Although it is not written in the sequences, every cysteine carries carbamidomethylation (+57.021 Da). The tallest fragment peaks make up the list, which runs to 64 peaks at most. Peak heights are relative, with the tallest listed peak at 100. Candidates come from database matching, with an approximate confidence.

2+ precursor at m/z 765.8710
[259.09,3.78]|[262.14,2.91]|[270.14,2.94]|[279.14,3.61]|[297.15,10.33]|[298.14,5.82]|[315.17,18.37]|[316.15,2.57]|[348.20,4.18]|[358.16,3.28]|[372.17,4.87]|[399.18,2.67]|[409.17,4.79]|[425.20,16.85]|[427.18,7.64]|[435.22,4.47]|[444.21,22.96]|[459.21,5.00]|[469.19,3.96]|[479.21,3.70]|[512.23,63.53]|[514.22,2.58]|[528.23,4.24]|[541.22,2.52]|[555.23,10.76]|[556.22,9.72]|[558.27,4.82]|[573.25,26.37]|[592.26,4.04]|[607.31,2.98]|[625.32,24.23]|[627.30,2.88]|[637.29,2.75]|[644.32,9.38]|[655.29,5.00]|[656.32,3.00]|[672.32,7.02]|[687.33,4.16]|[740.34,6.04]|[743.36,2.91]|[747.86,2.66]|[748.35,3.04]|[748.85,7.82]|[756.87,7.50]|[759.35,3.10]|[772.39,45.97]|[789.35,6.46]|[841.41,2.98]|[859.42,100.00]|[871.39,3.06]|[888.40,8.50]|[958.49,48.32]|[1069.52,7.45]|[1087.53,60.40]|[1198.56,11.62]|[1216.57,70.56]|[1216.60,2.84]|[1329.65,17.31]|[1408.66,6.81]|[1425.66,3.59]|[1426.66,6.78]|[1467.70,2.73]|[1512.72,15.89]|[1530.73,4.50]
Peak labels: 262.14 [y2]; 297.15 [b3-H2O]; 298.14 [b3-NH3]; 315.17 [b3]; 358.16 [EEV internal]; 372.17 [LEE internal]; 425.20 [y3]; 427.18 [b4-NH3]; 435.22 [SFIS internal]; 444.21 [b4]; 459.21 [SLEE internal]; 479.21 [ISYD internal]; 512.23 [y4]; 555.23 [b5-H2O]; 556.22 [b5-NH3]; 573.25 [b5]; 607.31 [y5-H2O]; 625.32 [y5]; 644.32 [a6]; 655.29 [b6-NH3]; 656.32 [y11-H2O 2+]; 672.32 [b6]; 756.87 [precursor-H2O 2+]; 759.35 [b7]; 772.39 [y6]; 841.41 [y7-H2O]; 859.42 [y7]; 888.40 [b8-H2O]; 958.49 [y8]; 1069.52 [y9-H2O]; 1087.53 [y9]; 1198.56 [y10-H2O]; 1216.57 [y10]; 1329.65 [y11]; 1530.73 [precursor]
Candidates:
  NSLEEVSFISYDK: 0.99
Chemical formula: C68H103N15O25 | Monoisotopic mass: 1529.7250 Da | Mass error: +1.6 ppm | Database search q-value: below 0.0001 | From protein: C3/C5 convertase (LOC115204449, A0A673WEB9) | Position in protein: 621-633 | Order not fixed by the main ion series: N1-S2, D12-K13

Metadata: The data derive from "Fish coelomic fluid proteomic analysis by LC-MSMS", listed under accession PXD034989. Digestion of the proteins employed trypsin. The instrument in this experiment was timsTOF Pro.